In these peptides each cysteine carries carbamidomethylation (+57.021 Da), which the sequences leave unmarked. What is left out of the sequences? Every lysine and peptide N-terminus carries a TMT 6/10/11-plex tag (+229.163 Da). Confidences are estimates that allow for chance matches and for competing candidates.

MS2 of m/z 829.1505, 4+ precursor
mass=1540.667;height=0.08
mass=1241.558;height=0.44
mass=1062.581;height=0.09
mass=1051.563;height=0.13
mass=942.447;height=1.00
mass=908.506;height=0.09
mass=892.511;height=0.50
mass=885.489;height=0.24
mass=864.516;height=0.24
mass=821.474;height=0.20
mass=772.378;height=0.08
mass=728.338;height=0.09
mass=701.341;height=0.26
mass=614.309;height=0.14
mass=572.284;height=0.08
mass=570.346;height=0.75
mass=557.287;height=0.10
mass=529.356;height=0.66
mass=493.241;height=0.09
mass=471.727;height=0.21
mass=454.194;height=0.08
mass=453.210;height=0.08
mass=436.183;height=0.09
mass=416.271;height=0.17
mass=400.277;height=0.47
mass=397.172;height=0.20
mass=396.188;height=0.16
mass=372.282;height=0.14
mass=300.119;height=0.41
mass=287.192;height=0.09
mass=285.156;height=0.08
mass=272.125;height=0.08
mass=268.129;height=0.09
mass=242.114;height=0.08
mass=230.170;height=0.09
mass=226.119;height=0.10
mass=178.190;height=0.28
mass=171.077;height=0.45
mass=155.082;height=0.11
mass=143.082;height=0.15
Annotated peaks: y5 at 557.287; y6 +G at 614.309; y7 +S at 701.341; y8 +A at 772.378; y10 +P[+15.9949]G at 942.447; y10²⁺ at 471.727; y13 +P[+15.9949]GE at 1241.558; y16 +P[+15.9949]GE at 1540.667; b1 +G at 287.192; b2 +L at 400.277; b4 +P[+15.9949]G at 570.346; b7 +PPG at 821.474; b8 +A at 892.511; b10 +P[+15.9949]G at 1062.581; a2 at 372.282; a8 at 864.516; int P[+15.9949]G-CO at 143.082; int GP at 155.082; int P[+15.9949]G at 171.077; int PQ at 226.119; int GAP[+15.9949] at 242.114; int P[+15.9949]GP at 268.129; int P[+15.9949]GE at 300.119; int P[+15.9949]GPQ at 396.188; int PP[+15.9949]GE at 397.172; int P[+15.9949]GPQG at 453.210; int P[+15.9949]GPPGA at 493.241; tag ion at 230.170
Rank 1: GLP[+15.9949]GPPGAP[+15.9949]GPQGFQGPP[+15.9949]GEP[+15.9949]GEP[+15.9949]GASGPMGPR, probability 0.35
Neutral mass: 3312.573 Da

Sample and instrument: Sample from Homo sapiens. Enzyme used for proteolysis: trypsin. Spectra from Q Exactive, fragmentation method HCD.